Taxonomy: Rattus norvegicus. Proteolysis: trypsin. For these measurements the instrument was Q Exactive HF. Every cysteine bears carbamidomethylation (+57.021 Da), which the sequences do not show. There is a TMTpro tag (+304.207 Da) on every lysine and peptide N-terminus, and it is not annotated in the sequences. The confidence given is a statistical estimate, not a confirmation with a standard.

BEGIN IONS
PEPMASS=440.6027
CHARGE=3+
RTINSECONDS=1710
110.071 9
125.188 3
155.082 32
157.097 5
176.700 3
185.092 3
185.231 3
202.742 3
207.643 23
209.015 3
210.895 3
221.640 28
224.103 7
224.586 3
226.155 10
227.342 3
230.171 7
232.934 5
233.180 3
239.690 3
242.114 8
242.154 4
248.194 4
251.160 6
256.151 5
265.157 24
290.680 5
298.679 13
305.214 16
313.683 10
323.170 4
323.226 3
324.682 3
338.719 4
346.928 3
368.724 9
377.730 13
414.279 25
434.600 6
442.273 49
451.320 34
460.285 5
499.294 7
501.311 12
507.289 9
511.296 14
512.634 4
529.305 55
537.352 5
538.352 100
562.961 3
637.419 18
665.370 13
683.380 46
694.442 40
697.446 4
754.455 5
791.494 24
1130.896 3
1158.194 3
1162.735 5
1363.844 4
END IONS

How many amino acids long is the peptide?
7 amino acid residues.

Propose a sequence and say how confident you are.
HSPGVSK
Chance of being right: 99%

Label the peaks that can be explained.
110.07 [Imm-H], 155.08 [internal-PG], 157.10 [internal-GV], 185.09 [internal-SP], 221.64 [b1^2+], 224.10 [internal-SPG-18], 242.11 [internal-SPG], 256.15 [b2-18^2+], 265.16 [b2^2+], 305.21 [intact tag], 313.68 [b3^2+], 338.72 [y4-18^2+], 414.28 [a1], 434.60 [prec-18^3+], 442.27 [b1], 451.32 [y1], 501.31 [a2], 511.30 [b2-18], 529.31 [b2], 538.35 [y2], 637.42 [y3], 665.37 [b4-18], 683.38 [b4], 694.44 [y4], 791.49 [y5]

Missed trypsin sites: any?
No missed cleavages.